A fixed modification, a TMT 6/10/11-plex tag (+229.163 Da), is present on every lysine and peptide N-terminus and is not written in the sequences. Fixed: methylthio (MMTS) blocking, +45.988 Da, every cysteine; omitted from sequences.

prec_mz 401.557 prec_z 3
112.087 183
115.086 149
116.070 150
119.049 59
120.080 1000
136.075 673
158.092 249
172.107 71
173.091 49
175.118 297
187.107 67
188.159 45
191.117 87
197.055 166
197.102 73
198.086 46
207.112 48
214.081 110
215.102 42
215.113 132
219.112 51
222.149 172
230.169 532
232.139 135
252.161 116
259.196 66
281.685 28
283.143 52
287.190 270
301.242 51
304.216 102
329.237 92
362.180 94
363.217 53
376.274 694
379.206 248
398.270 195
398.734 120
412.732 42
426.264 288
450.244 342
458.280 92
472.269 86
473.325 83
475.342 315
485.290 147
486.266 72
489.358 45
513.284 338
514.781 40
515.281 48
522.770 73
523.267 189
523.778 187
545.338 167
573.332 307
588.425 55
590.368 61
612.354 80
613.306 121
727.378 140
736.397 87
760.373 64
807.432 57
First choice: GRFYAFGR
Match confidence: high, 99%
Modifications: only the fixed ones; Theoretical neutral mass: 1201.6559 Da; Share of listed intensity explained: 55%; Bonds covered: 7 of 7; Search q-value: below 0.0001; Stretches of unproven order: none
Annotated peaks: [(120.080, "imm(F)"), (136.075, "imm(Y)"), (230.169, "cleaved tag"), (450.244, "y4"), (573.332, "b3-NH3"), (175.118, "y1"), (426.264, "b2-NH3"), (287.190, "b1"), (158.092, "y1-NH3"), (379.206, "y3"), (112.087, "imm(R-NH3)"), (222.149, "b2^2"), (232.139, "y2"), (215.113, "y2-NH3"), (613.306, "y5"), (362.180, "y3-NH3"), (191.117, "internal-AF-CO"), (736.397, "b4-NH3"), (486.266, "b6^2"), (259.196, "a1"), (760.373, "y6"), (807.432, "b5-NH3"), (219.112, "internal-AF"), (515.281, "b7^2 13C"), (412.732, "b5^2"), (514.781, "b7^2")]

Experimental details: Species listed for the study: Mus musculus and Rattus norvegicus. Protease used: trypsin. Instrument for these spectra: Q Exactive HF.